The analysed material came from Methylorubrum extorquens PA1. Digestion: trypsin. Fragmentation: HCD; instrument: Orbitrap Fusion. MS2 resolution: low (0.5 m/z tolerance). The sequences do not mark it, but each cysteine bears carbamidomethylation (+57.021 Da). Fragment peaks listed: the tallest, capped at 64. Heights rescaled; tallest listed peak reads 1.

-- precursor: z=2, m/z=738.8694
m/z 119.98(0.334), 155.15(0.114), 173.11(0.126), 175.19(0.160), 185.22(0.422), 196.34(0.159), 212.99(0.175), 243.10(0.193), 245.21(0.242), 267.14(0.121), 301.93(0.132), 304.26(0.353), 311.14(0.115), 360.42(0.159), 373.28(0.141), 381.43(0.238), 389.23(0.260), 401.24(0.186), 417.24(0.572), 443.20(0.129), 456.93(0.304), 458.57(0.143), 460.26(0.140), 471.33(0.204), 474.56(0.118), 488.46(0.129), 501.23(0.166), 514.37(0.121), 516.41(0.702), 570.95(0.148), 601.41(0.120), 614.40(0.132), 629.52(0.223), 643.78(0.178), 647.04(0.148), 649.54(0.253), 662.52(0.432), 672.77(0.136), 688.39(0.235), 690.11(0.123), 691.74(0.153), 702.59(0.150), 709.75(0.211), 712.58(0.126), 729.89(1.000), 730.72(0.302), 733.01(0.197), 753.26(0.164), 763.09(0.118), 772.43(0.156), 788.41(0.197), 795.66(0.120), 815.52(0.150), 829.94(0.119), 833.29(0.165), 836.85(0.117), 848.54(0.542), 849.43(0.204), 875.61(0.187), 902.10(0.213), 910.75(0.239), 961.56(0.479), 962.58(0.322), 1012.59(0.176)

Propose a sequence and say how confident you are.
DPFGVIWAMNQAK (near certain)

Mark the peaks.
| m/z | ion |
|---|---|
| 119.98 | immonium F |
| 185.22 | a2 |
| 360.42 | b3 |
| 389.23 | a4 |
| 417.24 | b4 |
| 460.26 | y4 |
| 488.46 | a5 |
| 516.41 | b5 |
| 629.52 | b6 |
| 662.52 | y6 |
| 729.89 | parent-H2O^2 |
| 815.52 | b7 |
| 848.54 | y7 |
| 849.43 | y7 M+1 |
| 961.56 | y8 |
| 962.58 | y8 M+1 |